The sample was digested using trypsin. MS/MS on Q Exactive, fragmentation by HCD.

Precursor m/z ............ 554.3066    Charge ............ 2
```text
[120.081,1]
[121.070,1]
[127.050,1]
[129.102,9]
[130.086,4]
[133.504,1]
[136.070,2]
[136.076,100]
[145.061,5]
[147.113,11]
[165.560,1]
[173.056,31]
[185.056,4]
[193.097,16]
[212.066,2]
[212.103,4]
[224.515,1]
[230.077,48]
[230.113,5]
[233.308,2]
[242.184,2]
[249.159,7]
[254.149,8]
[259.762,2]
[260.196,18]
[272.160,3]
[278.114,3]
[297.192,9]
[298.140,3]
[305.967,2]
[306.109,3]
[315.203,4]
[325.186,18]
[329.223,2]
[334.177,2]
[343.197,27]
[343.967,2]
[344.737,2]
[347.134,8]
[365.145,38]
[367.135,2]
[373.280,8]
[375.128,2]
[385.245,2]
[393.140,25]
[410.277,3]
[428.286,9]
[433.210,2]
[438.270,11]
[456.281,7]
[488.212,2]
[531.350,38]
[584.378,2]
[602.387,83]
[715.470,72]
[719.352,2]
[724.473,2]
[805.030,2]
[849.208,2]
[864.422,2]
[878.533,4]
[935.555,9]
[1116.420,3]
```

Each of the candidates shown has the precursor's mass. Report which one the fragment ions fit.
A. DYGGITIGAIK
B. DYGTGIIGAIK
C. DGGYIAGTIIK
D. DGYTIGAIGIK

Answer: C
Count the b and y ions that match: 5 for A, 2 for B, 11 for C and 4 for D.

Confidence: 99%
Fragment ions: y1 = 147.113; y2 = 260.196; y3 = 373.280; y5 = 531.350; y6 = 602.387; y7 = 715.470; y8 = 878.533; y9 = 935.555; b2 = 173.056; b3 = 230.077; b4 = 393.140; y1-18 = 129.102; y1-17 = 130.086; y2-18 = 242.184; y6-18 = 584.378; b3-18 = 212.066; b4-18 = 375.128; b5-18 = 488.212; a2 = 145.061; a4 = 365.145; internal-AGT-18 = 212.103; internal-AGT = 230.113; internal-GTI-18 = 254.149; internal-GTI = 272.160; internal-GGY = 278.114; internal-GYI = 334.177; internal-IAGT = 343.197; internal-GTII = 385.245; Y immonium = 136.076